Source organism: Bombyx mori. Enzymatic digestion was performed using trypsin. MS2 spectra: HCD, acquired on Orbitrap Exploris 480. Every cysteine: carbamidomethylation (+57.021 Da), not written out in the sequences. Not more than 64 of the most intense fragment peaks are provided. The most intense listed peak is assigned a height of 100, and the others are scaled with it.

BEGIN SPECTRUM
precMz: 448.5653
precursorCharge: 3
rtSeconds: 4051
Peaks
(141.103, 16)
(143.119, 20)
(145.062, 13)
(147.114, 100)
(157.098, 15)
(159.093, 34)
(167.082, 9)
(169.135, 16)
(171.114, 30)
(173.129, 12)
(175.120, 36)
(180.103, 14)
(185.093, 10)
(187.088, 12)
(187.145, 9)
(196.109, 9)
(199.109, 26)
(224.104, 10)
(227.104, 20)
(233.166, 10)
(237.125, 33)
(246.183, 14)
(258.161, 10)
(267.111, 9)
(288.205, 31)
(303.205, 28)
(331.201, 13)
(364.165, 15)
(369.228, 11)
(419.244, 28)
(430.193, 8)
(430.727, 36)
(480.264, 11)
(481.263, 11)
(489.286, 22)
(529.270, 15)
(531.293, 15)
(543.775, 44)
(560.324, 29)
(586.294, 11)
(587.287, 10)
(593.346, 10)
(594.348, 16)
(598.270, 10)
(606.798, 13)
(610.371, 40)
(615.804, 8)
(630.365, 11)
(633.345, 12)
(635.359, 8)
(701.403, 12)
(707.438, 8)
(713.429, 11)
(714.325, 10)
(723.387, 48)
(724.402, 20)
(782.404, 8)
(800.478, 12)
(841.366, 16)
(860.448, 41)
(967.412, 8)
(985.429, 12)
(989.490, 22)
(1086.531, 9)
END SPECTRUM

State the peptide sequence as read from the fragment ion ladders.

The precursor appears at m/z 448.5653 with charge 3+; its neutral mass is 1342.674 Da.

From a start of water plus a proton (19.018), the y ions read from the C-terminal end:
y1 147.114: +128.096 = K
y2 246.183: +99.069 = V
y3 303.205: +57.022 = G
y4 489.286: +186.081 = W
y5 560.324: +71.038 = A
y6 723.387: +163.063 = Y
y7 860.448: +137.061 = H
y8 989.490: +129.042 = E
End of the y ladder to MH+: 354.19 = a stretch that the mass alone does not identify

These steps get as far as {354.19}EHYAWGVK, leaving the gaps open.

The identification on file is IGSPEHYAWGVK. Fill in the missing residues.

354.19: IGSP, 354.190 by calculation
Its calculated mass is 1342.667 Da, and the precursor gives 1342.674.

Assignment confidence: high
Explained peaks:
147.114 y1
723.387 y6
543.775 y9^2
860.448 y7
430.727 y7^2
159.093 Imm-W
171.114 b2
560.324 y5
303.205 y3
199.109 int. PE-CO
989.490 y8
489.286 y4
143.119 a2
227.104 int. PE
364.165 int. PEH
157.098 int. GV
246.183 y2
606.798 y11-H2O^2
145.062 int. GS
185.093 int. SP
587.287 y10^2
598.270 int. PEHYA
167.082 int. SP-H2O
267.111 int. EH
615.804 y11^2